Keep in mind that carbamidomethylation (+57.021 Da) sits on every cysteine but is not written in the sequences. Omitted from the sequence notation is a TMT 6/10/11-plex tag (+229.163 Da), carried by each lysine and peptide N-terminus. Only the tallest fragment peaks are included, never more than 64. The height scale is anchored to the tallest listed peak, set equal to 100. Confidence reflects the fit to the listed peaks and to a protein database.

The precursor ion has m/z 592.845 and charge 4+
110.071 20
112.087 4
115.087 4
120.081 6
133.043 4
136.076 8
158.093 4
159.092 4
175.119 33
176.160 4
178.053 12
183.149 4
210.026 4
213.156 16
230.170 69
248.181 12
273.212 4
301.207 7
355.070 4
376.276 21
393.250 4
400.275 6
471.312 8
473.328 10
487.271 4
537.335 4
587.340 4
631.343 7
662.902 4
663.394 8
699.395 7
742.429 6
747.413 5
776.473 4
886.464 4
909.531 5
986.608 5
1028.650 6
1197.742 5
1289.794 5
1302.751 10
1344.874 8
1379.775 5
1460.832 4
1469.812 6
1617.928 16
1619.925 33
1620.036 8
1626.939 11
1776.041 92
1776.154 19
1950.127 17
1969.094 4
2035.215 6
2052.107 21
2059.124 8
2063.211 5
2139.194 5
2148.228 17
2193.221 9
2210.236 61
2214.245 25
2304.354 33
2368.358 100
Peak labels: 112.087 is imm R-NH3 | 136.076 is imm Y | 158.093 is y1-NH3 | 175.119 is y1 | 230.170 is whole tag | 273.212 is a1 | 301.207 is b1 | 400.275 is b2 | 742.429 is b5 | 1626.939 is y9 | 1950.127 is b11 | 1969.094 is y12 | 2035.215 is a12 | 2063.211 is b12 | 2368.358 is parent
Match: AVINDKSYKENIMR
Confidence: 0.90
Modified residues: only the fixed ones
Calculated monoisotopic mass: 2367.3553 Da
Residues whose order the peaks leave open: I3-D5, K6-N11

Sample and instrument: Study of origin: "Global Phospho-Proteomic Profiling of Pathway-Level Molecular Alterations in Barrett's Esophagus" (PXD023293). The material is from Homo sapiens. Experimental condition: material: esophageal biopsy; multiplexed: Barrett's esophagus, paired adjacent normal and non-Barrett's control biopsies. The proteins had been digested by trypsin. Acquisition instrument: Q Exactive HF-X. Multiply charged fragments may be listed at their singly charged m/z, since the data were charge-deconvoluted.